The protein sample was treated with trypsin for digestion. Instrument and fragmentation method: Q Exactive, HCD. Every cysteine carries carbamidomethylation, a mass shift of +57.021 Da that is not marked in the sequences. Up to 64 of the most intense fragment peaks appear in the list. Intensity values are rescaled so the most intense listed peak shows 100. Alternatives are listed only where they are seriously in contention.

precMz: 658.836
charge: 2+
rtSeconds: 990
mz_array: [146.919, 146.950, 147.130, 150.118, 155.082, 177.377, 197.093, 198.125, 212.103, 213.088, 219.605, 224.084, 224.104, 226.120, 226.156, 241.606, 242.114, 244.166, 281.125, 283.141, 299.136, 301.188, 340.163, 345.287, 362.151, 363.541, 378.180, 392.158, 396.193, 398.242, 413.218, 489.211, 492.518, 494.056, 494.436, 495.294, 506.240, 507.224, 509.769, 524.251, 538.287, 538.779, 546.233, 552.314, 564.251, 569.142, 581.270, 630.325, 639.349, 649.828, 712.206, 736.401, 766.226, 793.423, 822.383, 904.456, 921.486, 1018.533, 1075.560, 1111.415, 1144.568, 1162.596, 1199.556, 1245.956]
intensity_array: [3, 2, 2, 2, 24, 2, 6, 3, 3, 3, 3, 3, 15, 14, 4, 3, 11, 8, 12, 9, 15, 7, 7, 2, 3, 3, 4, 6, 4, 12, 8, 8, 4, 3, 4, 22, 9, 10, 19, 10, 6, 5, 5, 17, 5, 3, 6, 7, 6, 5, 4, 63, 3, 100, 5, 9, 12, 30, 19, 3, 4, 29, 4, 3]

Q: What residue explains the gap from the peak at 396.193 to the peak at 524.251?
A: The gap equals 128.058 and corresponds to glutamine (Q), which has a residue mass of 128.059.

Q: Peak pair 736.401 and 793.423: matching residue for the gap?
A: The observed gap, 57.022, agrees with the residue mass of glycine (G), 57.021.

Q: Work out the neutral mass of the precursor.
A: 1315.657 Da. Working: subtract the proton mass 1.00728 from the m/z, then multiply by 2.

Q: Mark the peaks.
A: b2 at 155.082; int PQ-28 at 198.125; b3-18 at 224.104; int PQ at 226.120; y2-18 at 226.156; b3 at 242.114; y2 at 244.166; b4-18 at 281.125; int GPQ at 283.141; b4 at 299.136; y3 at 301.188; int GPQG at 340.163; b5-18 at 378.180; b5 at 396.193; y4 at 398.242; y5 at 495.294; b6-18 at 506.240; b6-17 at 507.224; y11(2+) at 509.769; b6 at 524.251; y12(2+) at 538.287; y6 at 552.314; b7 at 581.270; y14(2+) at 630.325; y7 at 639.349; parent-18(2+) at 649.828; y8 at 736.401; y9 at 793.423; b10 at 822.383; y10-17 at 904.456; y10 at 921.486; y11 at 1018.533; y12 at 1075.560; y13 at 1162.596

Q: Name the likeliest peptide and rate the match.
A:
* GPSGPQGPSGPPGPK (confidence 0.99)

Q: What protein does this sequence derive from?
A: Collagen alpha-1(I) chain (Col1a1, P11087), residues 405 to 419.

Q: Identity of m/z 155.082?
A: The peak at m/z 155.082 is the ion b2, which here means the first 2 residues (GP), charge 1+.

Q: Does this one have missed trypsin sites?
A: It has none.

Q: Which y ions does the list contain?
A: y2, y3, y4, y5, y6, y7, y8, y9, y10, y11, y12, y13 and y14.